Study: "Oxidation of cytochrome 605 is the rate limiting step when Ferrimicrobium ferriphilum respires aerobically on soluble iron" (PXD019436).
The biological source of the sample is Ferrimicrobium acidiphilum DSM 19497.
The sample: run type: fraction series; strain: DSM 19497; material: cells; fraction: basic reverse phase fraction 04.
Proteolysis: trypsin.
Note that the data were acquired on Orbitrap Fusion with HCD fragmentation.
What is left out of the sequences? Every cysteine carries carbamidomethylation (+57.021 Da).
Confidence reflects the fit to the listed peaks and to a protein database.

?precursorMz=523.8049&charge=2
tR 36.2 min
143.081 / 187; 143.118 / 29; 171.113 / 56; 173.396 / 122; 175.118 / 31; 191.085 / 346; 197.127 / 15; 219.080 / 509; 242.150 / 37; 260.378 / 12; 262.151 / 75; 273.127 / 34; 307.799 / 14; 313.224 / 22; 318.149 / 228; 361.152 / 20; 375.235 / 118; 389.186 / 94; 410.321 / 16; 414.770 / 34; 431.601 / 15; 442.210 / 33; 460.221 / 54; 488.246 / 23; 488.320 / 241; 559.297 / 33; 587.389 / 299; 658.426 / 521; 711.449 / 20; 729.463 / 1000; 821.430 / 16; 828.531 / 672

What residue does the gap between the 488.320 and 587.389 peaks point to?
Observed difference: 99.069. Matching residue: valine (V). Residue mass: 99.068.

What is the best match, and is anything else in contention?
  SMVAAVLLSR [high, 99%]

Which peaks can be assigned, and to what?
ion	m/z
y1 +R	175.118
y2 +S	262.151
y3 +L	375.235
y4 +L	488.320
y5 +V	587.389
y6 +A	658.426
y7 +A	729.463
y8 +V	828.531
y8^2	414.770
b2 +SM	219.080
b3 +V	318.149
b4 +A	389.186
b5 +A	460.221
b6 +V	559.297
y7-18	711.449
b5-18	442.210
a2	191.085
internal-AA	143.081
internal-VA-28	143.118
internal-VA	171.113
internal-VAA	242.150

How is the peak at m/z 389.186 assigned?
m/z 389.186 is due to b4, that is, the first 4 residues (SMVA), charge 1+.

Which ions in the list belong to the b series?
b2, b3, b4, b5 and b6.